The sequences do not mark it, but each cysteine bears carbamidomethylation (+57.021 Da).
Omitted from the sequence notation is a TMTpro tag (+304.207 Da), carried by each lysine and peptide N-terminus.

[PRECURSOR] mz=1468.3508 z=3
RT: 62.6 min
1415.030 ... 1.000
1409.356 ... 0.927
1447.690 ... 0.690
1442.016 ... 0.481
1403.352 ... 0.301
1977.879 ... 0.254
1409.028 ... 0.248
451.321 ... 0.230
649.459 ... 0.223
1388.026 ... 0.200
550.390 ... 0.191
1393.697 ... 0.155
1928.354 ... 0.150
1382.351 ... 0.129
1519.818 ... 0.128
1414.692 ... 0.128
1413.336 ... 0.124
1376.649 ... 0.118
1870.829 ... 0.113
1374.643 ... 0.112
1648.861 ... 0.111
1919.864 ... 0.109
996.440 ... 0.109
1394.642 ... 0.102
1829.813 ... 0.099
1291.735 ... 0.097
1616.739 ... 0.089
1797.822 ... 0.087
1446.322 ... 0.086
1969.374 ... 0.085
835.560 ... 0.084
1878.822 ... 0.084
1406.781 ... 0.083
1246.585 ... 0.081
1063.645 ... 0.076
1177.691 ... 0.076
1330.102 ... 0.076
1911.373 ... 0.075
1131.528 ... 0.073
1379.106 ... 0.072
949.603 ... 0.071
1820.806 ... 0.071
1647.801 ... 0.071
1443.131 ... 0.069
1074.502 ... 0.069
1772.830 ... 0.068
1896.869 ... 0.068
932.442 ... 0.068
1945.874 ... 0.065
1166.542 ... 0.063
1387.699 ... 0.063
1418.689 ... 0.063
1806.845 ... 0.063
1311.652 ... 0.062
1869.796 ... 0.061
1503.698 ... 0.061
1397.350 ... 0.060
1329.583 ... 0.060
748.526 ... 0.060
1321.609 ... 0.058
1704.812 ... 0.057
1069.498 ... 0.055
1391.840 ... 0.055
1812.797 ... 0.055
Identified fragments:
ion	m/z
y(1)	451.32
y(3)	649.46
y(2)	550.39
y(11)	1519.82
b(9)	1374.64
y(12)	1648.86
b(14)	1919.86
b(6)	996.44
y(9)	1291.74
b(11)	1616.74
y(5)	835.56
b(8)	1246.59
y(7)	1063.65
y(8)	1177.69
y(6)	949.60
b(13)	1772.83
b(6)-CH4SO	932.44
y(4)	748.53
b(7)-CH4SO	1069.50
Leading candidate: M[+15.9949]NNNSDHLQQNGVM[+15.9949]NLNS[+79.9663]NNVENNNNNNSVVVK - 99%
Calculated monoisotopic mass: 4402.0313 Da
Error: -0.2 ppm
Share of listed intensity explained: 22%
Backbone bonds with an ion: 17 of 32
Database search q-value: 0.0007
Protein's organism: Plasmodium falciparum
Neutral mass: 4402.031 Da

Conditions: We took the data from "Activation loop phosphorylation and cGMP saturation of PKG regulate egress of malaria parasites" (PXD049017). Sample origin: Plasmodium falciparum 3D7. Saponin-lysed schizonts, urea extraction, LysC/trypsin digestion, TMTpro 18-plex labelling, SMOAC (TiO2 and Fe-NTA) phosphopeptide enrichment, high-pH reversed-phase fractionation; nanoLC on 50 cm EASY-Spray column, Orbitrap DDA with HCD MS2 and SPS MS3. The sample: strain: 3D7; material: schizonts; treatment: compound 2 for 2 h then washout for 15 min; extract: phosphopeptides (SMOAC TiO2 and Fe-NTA), high pH reversed-phase fraction; tmt mix: PKG-GFP control, pkg T695A and pkg T695E lines (rapamycin treated), 3 biological x 2 technical replicates; fraction: 4. Peptides were generated by digestion with trypsin. The instrument in this experiment was Orbitrap Eclipse; ions were fragmented by CID.